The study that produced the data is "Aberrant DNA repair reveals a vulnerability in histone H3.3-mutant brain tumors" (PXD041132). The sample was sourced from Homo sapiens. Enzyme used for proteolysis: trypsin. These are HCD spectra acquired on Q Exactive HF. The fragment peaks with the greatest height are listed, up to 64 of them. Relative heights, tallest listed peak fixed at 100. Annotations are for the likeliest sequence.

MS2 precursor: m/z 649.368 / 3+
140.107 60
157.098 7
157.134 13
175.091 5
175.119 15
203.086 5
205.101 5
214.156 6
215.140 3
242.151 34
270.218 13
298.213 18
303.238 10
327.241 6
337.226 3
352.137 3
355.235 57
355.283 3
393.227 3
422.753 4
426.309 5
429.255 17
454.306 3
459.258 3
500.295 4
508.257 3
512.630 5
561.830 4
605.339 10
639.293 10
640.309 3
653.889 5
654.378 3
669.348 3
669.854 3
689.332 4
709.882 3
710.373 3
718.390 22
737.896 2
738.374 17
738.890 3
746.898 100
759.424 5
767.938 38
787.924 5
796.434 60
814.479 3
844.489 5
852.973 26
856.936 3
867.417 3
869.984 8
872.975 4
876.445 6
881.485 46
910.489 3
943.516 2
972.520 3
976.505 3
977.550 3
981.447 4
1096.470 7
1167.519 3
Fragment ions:
y1 +R 175.119
y7^2+ 422.753
y10^2+ +LHD 605.339
y12^2+ +PE 718.390
y13^2+ +G 746.898
y14^2+ +V 796.434
y15^2+ +L 852.973
y16^2+ +G 881.485
b2 +K[Propionyl]G 242.151
b3 +L 355.235
b4 +V 454.306
y13-H2O^2+ 737.896
y14-NH3^2+ 787.924
y16-NH3^2+ 872.975
b3-H2O 337.226
a1 157.134
a2 214.156
a3 327.241
a4 426.309
int VG 157.098
Matches:
- K[Propionyl]GLVGPELHDRLLSAER (0.90)
Modifications: propionylation on K1 | Molecular formula: C85H144N26O26 | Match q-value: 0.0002 | Measured neutral mass: 1945.082 Da